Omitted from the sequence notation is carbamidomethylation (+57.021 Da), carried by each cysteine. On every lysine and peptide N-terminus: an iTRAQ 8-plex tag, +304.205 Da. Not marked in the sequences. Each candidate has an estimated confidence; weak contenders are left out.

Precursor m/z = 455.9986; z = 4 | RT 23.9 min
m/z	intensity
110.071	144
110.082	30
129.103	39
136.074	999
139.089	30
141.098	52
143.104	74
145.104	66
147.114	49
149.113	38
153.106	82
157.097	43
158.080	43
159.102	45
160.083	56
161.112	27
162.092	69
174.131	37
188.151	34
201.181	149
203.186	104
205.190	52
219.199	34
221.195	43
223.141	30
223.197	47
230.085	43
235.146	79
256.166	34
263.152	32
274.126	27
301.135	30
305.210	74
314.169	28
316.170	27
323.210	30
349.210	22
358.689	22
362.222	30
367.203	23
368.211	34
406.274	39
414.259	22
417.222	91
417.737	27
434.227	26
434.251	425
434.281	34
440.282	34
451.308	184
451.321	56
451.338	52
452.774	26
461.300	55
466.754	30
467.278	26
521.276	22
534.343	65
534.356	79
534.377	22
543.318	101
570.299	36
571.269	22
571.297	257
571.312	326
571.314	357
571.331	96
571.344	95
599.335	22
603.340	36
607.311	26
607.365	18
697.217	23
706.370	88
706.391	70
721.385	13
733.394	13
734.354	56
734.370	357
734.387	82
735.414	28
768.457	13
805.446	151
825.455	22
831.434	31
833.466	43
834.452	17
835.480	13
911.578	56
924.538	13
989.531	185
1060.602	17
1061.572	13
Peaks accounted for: 451.321 y1, 434.251 b1, 571.314 b2, 734.370 b3, 417.222 b4^2, 466.754 b5^2, 989.531 b6, 434.281 y1-NH3, 924.538 y6-CH4SO, 358.689 b3-H2O^2, 543.318 a2, 706.391 a3, 157.097 VG internal, 110.071 Imm-H, 136.074 Imm-Y, 305.210 cleaved tag
Candidate sequences:
1. EHYVVGAYM(ox)K (prob. 0.99)
Mods: oxidation on M9 | Elemental formula: C69[13C]14H129N19[15N]2O22S | Calculated monoisotopic mass: 1819.9752 Da | Share of listed intensity explained: 43% | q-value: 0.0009 | Taxon: Felis catus | Neutral mass: 1819.965 Da | Stretches of unproven order: A7-M9

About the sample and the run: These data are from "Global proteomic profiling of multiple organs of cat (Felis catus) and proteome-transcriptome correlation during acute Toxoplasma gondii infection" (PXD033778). The sample material stems from Felis catus. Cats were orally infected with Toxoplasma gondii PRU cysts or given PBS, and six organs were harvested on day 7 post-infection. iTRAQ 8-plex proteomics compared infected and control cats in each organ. Digestion enzyme: trypsin. Spectrometer: TripleTOF 5600.